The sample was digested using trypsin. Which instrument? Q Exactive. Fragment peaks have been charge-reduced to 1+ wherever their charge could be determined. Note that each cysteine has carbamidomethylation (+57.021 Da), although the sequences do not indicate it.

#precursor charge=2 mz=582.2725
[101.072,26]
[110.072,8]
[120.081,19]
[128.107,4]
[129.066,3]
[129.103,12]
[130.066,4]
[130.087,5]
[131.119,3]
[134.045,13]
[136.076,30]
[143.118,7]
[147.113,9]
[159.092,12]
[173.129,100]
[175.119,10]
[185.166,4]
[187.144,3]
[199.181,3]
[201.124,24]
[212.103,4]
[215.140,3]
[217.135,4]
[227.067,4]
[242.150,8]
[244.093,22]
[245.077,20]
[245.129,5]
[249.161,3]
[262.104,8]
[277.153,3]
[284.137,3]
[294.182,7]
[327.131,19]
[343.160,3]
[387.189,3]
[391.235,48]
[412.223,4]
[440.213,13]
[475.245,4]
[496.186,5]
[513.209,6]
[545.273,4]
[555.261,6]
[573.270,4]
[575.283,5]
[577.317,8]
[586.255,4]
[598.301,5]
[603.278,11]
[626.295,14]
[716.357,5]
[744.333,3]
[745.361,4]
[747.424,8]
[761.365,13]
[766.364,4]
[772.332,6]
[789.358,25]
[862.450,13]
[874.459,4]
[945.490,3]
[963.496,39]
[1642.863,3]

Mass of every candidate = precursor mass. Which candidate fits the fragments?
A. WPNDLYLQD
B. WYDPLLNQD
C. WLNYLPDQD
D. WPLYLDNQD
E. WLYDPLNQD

A
Matching the b and y ions to the spectrum gives 7 for A, 2 for B, 2 for C, 3 for D and 2 for E.

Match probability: 99%
Peaks accounted for: imm(Q) 101.07 | y1 134.05 | imm(Y) 136.08 | imm(W) 159.09 | y2-H2O 244.09 | y2-NH3 245.08 | y2 262.10 | b2 284.14 | internal PND 327.13 | internal NDL 343.16 | internal PNDL 440.21 | b4-NH3 496.19 | b4 513.21 | prec-H2O++ 573.27 | a5 598.30 | internal PNDLY 603.28 | b5 626.30 | a6 761.37 | y6 766.36 | b6-NH3 772.33 | b6 789.36